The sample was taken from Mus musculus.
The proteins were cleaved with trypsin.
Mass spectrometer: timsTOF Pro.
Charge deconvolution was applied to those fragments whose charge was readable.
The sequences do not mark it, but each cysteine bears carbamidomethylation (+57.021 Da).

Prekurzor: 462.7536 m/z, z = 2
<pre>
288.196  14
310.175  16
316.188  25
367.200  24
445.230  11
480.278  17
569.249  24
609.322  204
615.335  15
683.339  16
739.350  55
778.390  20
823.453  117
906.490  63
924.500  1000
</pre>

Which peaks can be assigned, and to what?
  310.175 y2 +YK
  367.200 y3 +G
  480.278 y4 +L
  609.322 y5 +E
  823.453 y6 +K(+86.04)
  316.188 b2 +TK(+86.04)
  445.230 b3 +E
  615.335 b5 +LG
  778.390 b6 +Y
  288.196 a2
  924.500 prec

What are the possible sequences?
TK(+86.04)ELGYK
Certainty: very likely, 90%

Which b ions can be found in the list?
b2, b3, b5 and b6.

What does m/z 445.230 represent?
The signal at m/z 445.230 corresponds to b3, namely the first 3 residues (TKE), charge 1+.

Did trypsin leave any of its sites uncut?
It has none.

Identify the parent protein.
Alpha-2-macroglobulin receptor-associated protein (Lrpap1, P55302), residues 334 to 340 (shared; other genes: 1).